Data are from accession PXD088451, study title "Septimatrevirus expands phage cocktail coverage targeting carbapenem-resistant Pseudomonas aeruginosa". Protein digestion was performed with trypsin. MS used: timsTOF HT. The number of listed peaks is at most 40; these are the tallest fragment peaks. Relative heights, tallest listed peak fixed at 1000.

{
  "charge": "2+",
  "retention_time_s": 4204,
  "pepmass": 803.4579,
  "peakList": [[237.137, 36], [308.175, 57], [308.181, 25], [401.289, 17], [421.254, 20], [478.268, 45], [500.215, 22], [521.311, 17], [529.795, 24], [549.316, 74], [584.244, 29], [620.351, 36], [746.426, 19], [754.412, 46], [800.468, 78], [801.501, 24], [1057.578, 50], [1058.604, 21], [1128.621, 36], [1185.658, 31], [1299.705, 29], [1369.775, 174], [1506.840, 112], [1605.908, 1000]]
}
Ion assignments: y3 +LLR (401.29), y6 +HYV (800.47), y8 +AW (1057.58), y9 +A (1128.62), y10 +G (1185.66), y12 +AL (1369.78), y13 +H (1506.84), b2 +VH (237.14), b3 +A (308.18), b4 +L (421.25), b5 +G (478.27), b6 +A (549.32), b7 +A (620.35), precursor (1605.91)
Hits:
* VHALGAAWHYVLLR, probability 99%
Modifications: none
Chemical formula: C77H116N22O16
Calculated monoisotopic mass: 1604.8940 Da
Cleavages seen: 9 of 13
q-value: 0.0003
Protein match: Uncharacterized protein (A0A6M4B7A8)
Residues: 82-95